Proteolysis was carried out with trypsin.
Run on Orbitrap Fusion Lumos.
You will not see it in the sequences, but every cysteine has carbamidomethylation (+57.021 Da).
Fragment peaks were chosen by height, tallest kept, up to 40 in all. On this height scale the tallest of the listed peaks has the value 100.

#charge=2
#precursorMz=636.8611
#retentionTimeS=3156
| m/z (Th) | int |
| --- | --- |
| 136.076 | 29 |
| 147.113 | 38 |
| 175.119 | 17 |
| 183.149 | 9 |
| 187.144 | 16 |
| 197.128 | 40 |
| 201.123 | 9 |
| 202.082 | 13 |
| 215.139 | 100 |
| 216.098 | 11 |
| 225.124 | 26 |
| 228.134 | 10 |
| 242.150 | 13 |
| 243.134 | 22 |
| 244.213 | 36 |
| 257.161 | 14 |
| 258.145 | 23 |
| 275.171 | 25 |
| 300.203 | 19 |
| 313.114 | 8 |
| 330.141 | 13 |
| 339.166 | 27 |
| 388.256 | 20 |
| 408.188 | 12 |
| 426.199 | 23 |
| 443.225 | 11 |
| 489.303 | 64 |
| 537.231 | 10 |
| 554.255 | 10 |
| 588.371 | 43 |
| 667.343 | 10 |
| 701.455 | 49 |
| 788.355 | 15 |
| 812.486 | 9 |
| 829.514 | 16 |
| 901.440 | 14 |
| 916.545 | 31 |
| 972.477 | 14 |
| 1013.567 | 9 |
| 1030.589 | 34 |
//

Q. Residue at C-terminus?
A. Residue: lysine (K).

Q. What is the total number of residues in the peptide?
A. 11 residues long.

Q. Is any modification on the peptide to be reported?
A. No, none.

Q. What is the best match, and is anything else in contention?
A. ELNSQLVTLQK
Assignment confidence: 99%

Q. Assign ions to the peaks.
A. 147.113 y1; 275.171 y2; 388.256 y3; 489.303 y4; 588.371 y5; 701.455 y6; 829.514 y7; 916.545 y8; 1030.589 y9; 243.134 b2; 257.161 y2-H2O; 258.145 y2-NH3; 812.486 y7-NH3; 1013.567 y9-NH3; 225.124 b2-H2O; 339.166 b3-H2O; 426.199 b4-H2O; 554.255 b5-H2O; 667.343 b6-H2O; 215.139 a2; 201.123 int VT; 202.082 int NS; 216.098 int SQ; 228.134 int LN; 242.150 int QL; 330.141 int NSQ; 443.225 int LNSQ

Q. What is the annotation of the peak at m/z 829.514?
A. For m/z 829.514, the assignment is y7: the last 7 residues (QLVTLQK), charge 1+.